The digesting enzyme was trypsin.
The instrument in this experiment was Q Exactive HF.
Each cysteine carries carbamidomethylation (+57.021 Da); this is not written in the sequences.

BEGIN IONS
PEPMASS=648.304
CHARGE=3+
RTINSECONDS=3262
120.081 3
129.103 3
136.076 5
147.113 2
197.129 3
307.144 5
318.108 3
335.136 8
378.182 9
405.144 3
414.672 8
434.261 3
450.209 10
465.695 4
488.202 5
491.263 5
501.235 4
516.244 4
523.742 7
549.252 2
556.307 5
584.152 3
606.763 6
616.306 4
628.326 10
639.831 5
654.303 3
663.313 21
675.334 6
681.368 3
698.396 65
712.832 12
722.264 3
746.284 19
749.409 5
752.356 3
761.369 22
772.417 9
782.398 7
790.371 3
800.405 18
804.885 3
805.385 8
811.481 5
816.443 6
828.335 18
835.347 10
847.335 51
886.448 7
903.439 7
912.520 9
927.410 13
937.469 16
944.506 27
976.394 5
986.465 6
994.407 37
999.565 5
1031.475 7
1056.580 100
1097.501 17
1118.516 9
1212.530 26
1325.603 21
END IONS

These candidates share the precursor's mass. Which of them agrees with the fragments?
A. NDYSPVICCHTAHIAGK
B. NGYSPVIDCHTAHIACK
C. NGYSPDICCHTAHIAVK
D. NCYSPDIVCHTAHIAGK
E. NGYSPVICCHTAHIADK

Option B. b and y ions with a match: 1 for A, 17 for B, 5 for C, 1 for D and 9 for E.

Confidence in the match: 0.99
Identified fragments: 147.113: y1+, 307.144: y2+, 378.182: y3+, 491.263: y4+, 628.326: y5+, 800.405: y7+, 937.469: y8+, 1097.501: y9+, 549.252: y9++, 1212.530: y10+, 606.763: y10++, 1325.603: y11+, 663.313: y11++, 712.832: y12++, 761.369: y13++, 804.885: y14++, 335.136: b3+, 129.103: y1-H2O+, 782.398: y7-H2O+, 654.303: y11-H2O++, 752.356: y13-H2O++, 318.108: b3-NH3+, 405.144: b4-NH3+, 136.076: Y immonium